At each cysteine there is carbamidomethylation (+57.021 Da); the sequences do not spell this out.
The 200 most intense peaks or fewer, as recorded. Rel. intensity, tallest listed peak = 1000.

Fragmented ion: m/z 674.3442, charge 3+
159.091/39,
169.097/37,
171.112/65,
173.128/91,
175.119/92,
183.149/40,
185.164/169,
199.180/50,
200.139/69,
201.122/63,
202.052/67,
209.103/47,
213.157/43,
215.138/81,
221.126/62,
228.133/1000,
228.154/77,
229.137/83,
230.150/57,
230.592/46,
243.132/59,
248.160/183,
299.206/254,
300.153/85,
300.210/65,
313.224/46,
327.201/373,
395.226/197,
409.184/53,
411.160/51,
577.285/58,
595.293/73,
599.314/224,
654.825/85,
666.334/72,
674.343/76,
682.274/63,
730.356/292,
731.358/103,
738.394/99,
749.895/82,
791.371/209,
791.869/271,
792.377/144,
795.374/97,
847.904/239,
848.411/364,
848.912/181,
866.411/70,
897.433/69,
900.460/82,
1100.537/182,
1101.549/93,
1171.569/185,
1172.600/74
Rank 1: GGLVIGTDHAAEAVMGFFTK
Est. probability: 0.99
Calculated monoisotopic mass: 2020.0088 Da
Share of listed intensity explained: 79%
Cleavages seen: 11 of 19
Taxon: Pseudomonas aeruginosa
Stretches of unproven order: G1-L3, G6-D8, A11-E12, A13-V14, G16-F17, T19-K20
Fragment matches:
171.112,internal-GL
185.164,internal-LV-28
200.139,a3
209.103,internal-HA
213.157,internal-LV
228.133,b3
229.137,b3+i
230.150,y2-18
248.160,y2
299.206,a4
300.153,internal-EAV
300.210,a4+i
327.201,b4
395.226,y3
411.160,internal-GTDH
577.285,y11-18(2+)
599.314,y5
654.825,y12(2+)
674.343,precursor(3+)
730.356,y6
731.358,y6+i
791.371,y15(2+)
791.869,y15(2+)+i
792.377,y15(2+)+2i
847.904,y16(2+)
848.411,y16(2+)+i
848.912,y16(2+)+2i
897.433,y17(2+)
900.460,y8
1100.537,y10
1101.549,y10+i
1171.569,y11

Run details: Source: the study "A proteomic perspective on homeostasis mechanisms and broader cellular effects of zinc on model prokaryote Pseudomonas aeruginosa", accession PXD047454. Species: Pseudomonas aeruginosa PAO1. Sample conditions: material: cells; medium: M9 minimal medium; time: 16 h (mid-log phase). enzyme=trypsin. The data come from Q Exactive.